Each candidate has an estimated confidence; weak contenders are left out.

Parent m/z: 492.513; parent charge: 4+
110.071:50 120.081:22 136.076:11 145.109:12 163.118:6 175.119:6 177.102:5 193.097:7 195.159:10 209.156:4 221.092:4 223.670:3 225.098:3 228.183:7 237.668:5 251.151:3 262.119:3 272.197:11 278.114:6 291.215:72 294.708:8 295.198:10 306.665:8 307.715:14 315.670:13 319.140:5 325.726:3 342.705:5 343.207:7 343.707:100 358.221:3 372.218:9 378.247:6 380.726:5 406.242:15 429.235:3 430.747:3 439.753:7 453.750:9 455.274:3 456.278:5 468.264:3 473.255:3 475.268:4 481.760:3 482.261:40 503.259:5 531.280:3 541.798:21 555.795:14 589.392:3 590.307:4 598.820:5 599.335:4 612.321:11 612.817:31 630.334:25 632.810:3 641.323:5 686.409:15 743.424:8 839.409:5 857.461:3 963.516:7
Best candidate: [iTRAQ4plex]-K[iTRAQ4plex]GPN[Deamidated]GYGFNLHSDK[iTRAQ4plex] (prob. 98%)
Elemental formula: C80[13C]9H135N22[15N]3O25; Calculated mass: 1966.0274 Da; Bonds covered: 11 of 13; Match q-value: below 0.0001; Source protein: Na(+)/H(+) exchange regulatory cofactor NHE-RF1 (Nherf1, P70441); Species: Mus musculus; Observed mass: 1966.023 Da; Residues whose order the peaks leave open: P3-N4, H11-S12
Assignments:
  110.071 imm H
  120.081 imm F
  136.076 imm Y
  145.109 tag ion
  193.097 int(GY-CO)
  209.156 b1++
  221.092 int(GY)
  225.098 int(HS)
  237.668 b2++
  251.151 int(LH)
  262.119 int(FN)
  278.114 int(GYG)
  291.215 y1
  306.665 y4-H2O++
  315.670 y4++
  319.140 int(GFN)
  343.707 b4++
  372.218 b5++
  406.242 y2
  429.235 y6++
  453.750 b6++
  473.255 b7-H2O++
  475.268 y3-H2O
  482.261 b7++
  531.280 y8++
  555.795 b8++
  612.321 y4-H2O
  612.817 b9++
  630.334 y4
  632.810 y10-NH3++
  641.323 y10++
  686.409 b4
  743.424 b5
  857.461 y6
  963.516 b7

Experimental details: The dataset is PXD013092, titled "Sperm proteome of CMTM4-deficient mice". organism=Mus musculus. The sample: material: sperm; itraq mix: Cmtm4 knockout and wild type. Digestion of the proteins employed trypsin. What were the spectra measured on? Q Exactive.